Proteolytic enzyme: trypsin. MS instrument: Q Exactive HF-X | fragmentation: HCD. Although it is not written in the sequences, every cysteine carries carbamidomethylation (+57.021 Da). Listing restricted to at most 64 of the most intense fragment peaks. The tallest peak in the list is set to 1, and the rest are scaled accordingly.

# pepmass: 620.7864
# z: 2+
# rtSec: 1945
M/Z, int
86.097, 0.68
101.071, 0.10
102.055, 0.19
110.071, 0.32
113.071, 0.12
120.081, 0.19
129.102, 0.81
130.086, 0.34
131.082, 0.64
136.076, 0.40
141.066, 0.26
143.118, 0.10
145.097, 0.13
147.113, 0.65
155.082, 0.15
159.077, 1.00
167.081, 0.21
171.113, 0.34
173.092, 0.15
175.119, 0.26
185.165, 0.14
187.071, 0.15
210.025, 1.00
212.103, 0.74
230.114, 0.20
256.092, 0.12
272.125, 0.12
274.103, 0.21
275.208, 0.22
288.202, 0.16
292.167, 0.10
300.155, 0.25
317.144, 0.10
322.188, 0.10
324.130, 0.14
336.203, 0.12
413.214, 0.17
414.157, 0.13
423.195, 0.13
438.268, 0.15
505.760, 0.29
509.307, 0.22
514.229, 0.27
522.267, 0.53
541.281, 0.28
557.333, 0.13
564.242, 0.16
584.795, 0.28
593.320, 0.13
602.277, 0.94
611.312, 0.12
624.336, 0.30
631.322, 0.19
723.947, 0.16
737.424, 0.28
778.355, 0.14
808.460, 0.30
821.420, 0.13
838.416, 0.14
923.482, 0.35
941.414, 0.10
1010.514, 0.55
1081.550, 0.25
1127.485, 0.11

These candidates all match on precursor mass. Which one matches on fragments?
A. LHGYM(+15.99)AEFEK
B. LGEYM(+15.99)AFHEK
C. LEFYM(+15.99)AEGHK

B, LGEYM(+15.99)AFHEK.

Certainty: 99%
Interpreted peaks: 86.10 (imm L/I), 102.06 (imm E), 110.07 (imm H), 120.08 (imm F), 129.10 (y1-18), 130.09 (y1-17), 136.08 (imm Y), 143.12 (a2), 147.11 (y1), 171.11 (b2), 300.16 (b3), 413.21 (y3), 564.24 (y9(2+)), 631.32 (y5), 778.36 (y6), 941.41 (y7), 1127.49 (y9)